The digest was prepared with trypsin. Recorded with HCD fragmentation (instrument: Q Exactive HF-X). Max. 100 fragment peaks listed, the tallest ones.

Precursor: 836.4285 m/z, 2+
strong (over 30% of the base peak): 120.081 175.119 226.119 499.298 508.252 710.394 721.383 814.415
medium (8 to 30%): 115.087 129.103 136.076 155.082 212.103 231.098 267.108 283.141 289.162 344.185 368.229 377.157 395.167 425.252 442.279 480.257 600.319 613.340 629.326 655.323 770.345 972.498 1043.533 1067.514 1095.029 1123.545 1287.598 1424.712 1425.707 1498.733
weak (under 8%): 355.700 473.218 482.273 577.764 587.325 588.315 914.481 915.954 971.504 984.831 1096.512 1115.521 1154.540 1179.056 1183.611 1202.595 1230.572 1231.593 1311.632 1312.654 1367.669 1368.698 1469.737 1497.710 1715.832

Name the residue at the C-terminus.
R = arginine.

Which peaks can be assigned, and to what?
175.119 is y1 +R | 442.279 is y4 +GPL | 972.498 is y8 | 1043.533 is y9 +A | 600.319 is y10++ +R | 721.383 is y12++ +LE | 231.098 is b2 +TE | 344.185 is b3 +L | 473.218 is b4 +E | 629.326 is b5 +R | 1067.514 is b9 | 1230.572 is b10 +Y | 1287.598 is b11 +G | 368.229 is y3-NH3 | 425.252 is y4-NH3 | 588.315 is y5-NH3 | 1311.632 is y11-NH3 | 120.081 is Imm-F | 136.076 is Imm-Y

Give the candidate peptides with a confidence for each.
TELERAFGYYGPLR
Reliability: 99%
Apparently also in the isolation window: HEQIFDTPQGPNFNGPHGPGNQNFPNPINR, 4+, precursor 835.90. Ions: 267.108 is b2 | 289.162 is y2 | 395.167 is b3 | 499.298 is y4 | 508.252 is b4 | 613.340 is y5 | 655.323 is b5 | 710.394 is y6 | 770.345 is b6 | 971.504 is y8 | 1096.512 is b9 | 1424.712 is y13 | 1715.832 is y16